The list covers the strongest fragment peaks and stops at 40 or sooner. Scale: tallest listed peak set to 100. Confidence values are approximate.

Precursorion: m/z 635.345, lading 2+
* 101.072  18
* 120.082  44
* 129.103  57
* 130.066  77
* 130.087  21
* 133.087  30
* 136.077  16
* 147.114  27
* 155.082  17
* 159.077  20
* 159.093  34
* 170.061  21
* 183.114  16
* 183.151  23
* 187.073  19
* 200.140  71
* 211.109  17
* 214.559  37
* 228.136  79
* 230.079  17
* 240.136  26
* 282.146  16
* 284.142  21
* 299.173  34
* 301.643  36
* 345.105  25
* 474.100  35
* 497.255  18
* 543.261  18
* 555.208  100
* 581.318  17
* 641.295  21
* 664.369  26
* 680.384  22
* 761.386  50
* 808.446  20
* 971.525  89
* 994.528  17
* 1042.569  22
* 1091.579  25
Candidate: NLAPIWEDLAK
Estimated probability: 0.90
Alternative assignments: nothing close
Modified residues: none
Share of listed intensity explained: 42%
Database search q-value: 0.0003
Measured neutral mass: 1268.675 Da
Matched peaks:
  971.525 y8
  228.136 b2
  200.140 a2
  129.103 y1-H2O
  761.386 y6
  299.173 b3
  159.093 immonium W
  147.114 y1
  1042.569 y9
  130.087 y1-NH3
  641.295 int PIWED
  211.109 b2-NH3
  282.146 b3-NH3

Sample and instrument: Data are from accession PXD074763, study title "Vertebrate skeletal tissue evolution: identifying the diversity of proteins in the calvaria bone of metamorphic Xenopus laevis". This sample is of Xenopus laevis origin. Sample conditions: material: calvaria bone (frontoparietal); time: stage NF60 (metamorphic tadpole). The protease here was trypsin. Spectra from Q Exactive HF-X. Fragment m/z values are singly charged equivalents where a charge could be assigned, and as recorded otherwise.